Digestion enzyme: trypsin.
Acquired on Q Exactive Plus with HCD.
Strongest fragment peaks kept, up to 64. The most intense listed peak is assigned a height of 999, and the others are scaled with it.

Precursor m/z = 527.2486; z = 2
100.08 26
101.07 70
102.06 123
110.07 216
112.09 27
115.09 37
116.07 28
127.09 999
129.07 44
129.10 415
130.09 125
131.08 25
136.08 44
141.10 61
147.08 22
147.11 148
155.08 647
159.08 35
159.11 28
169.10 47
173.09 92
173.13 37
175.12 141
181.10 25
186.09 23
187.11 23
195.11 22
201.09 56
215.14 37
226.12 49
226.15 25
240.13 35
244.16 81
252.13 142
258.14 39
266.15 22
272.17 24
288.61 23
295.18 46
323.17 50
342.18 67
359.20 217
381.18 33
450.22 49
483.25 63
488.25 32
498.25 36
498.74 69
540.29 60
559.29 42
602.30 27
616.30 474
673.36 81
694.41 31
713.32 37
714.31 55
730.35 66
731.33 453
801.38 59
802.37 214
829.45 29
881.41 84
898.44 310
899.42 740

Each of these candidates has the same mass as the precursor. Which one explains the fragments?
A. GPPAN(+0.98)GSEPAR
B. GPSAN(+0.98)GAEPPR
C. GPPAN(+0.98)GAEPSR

Final answer: C, GPPAN(+0.98)GAEPSR. Series b and y, matched ions: 11 for A, 6 for B and 13 for C.

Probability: 0.99
Fragment annotation:
- y1, 175.12
- y3, 359.20
- y4, 488.25
- y5, 559.29
- y6, 616.30
- y7, 731.33
- y8, 802.37
- y9, 899.42
- y9++, 450.22
- y10++, 498.74
- b2, 155.08
- b3, 252.13
- b4, 323.17
- y3-NH3, 342.18
- y7-H2O, 713.32
- y7-NH3, 714.31
- y9-H2O, 881.41
- a2, 127.09
- a4, 295.18
- int. GA-CO, 101.07
- int. GA, 129.07
- int. PA-CO, 141.10
- int. PA, 169.10
- int. AE-CO, 173.09
- int. PP, 195.11
- int. AE, 201.09
- int. PPA, 266.15
- int. PPAN(+0.98), 381.18
- Imm-E, 102.06
- Imm-R-NH3, 112.09